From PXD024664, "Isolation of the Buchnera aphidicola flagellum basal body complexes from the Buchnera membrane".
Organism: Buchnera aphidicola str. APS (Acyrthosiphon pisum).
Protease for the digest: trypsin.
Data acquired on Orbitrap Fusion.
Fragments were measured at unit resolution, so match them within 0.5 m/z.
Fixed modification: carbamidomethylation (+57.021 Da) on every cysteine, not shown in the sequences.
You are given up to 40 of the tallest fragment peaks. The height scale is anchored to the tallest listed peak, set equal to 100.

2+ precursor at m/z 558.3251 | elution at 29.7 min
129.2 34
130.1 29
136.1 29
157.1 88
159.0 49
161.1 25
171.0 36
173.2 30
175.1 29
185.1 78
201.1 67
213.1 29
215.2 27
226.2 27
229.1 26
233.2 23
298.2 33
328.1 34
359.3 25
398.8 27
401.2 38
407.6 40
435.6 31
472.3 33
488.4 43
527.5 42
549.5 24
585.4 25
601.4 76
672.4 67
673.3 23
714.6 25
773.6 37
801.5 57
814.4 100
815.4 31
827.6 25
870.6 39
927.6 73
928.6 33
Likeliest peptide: TSGPTALILSR [very high, 99%]
Modified residues: none | Precursor error: +0.9 ppm | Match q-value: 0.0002 | Precursor neutral mass: 1114.636 Da | Order taken from the database: T1-S2, I8-S10
Peaks accounted for:
y1 175.1
y4 488.4
y5 601.4
y6 672.4
y7 773.6
y8 870.6
y9 927.6
y1-18 157.1
b2-18 171.0
a2 161.1
p-18^2+ 549.5
y6 isotope 673.3
y9 isotope 928.6